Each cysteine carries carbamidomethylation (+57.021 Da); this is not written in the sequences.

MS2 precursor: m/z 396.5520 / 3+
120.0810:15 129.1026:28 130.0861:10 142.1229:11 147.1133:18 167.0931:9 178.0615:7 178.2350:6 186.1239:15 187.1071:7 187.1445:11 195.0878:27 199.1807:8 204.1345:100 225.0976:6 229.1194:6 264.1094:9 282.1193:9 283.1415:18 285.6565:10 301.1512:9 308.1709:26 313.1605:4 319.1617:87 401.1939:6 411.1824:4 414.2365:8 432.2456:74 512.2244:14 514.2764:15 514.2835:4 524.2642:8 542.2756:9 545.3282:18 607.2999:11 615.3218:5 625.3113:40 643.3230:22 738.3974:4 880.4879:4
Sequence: LGHSFTLLN(+0.98)GK (99%)
Monoisotopic mass: 1186.6346 Da; Precursor error: -0.4 ppm; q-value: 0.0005; Stretches of unproven order: L1-H3, S4-F5
Identified fragments:
120.0810 → Imm-F
129.1026 → y1-18
130.0861 → y1-17
147.1133 → y1
167.0931 → int. GH-28
186.1239 → y2-18
187.1071 → y2-17
195.0878 → int. GH
204.1345 → y2
225.0976 → int. HS
229.1194 → int. LN(+0.98)
264.1094 → int. GHS-18
282.1193 → int. GHS
301.1512 → y3-18
308.1709 → b3
313.1605 → b6-18^2+
319.1617 → y3
414.2365 → y4-18
432.2456 → y4
514.2764 → a5
524.2642 → b5-18
542.2756 → b5
545.3282 → y5
615.3218 → a6
625.3113 → b6-18
643.3230 → b6
738.3974 → b7-18
880.4879 → y8

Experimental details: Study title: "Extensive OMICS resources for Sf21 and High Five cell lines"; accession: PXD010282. Organisms in this study: Spodoptera frugiperda and Trichoplusia ni. The sample: strain: High Five; material: cells; extract: tryptic peptides, high pH reversed-phase prefractionated; method: MaxQuant Andromeda peak list, HCD FTMS. Protease: trypsin. Processing: isotope clusters collapsed and converted to charge 1; other peaks left as measured.